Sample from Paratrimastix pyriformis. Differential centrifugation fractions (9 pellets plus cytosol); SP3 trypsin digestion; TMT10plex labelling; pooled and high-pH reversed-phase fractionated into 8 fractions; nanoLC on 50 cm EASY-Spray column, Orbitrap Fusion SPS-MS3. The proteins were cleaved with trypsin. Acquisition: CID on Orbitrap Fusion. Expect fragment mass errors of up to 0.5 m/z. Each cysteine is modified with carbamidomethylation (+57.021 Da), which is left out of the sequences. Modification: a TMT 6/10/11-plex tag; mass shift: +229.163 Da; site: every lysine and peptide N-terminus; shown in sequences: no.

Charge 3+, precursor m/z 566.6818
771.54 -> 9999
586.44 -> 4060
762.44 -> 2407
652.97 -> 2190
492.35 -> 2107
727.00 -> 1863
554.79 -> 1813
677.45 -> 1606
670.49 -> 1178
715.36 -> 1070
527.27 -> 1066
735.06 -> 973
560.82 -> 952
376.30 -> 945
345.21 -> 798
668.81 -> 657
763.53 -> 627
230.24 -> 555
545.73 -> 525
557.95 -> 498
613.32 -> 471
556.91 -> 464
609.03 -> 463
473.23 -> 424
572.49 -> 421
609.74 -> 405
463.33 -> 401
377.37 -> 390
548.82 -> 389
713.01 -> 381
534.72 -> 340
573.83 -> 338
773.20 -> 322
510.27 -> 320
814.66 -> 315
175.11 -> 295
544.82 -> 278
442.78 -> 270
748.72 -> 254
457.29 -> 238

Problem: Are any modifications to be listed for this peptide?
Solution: No, there is none to report.

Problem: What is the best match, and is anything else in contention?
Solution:
1. DQLEVKPALAR	99%

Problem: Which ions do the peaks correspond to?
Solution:
175.11: y1
345.21: b1
442.78: y6^2
473.23: b2
492.35: y7^2
510.27: y5-NH3
527.27: y5
556.91: y8^2
560.82: parent-H2O^3
586.44: b6^2
613.32: y9^2
670.49: b8^2
677.45: y10^2
715.36: b4
727.00: b9^2
762.44: b10^2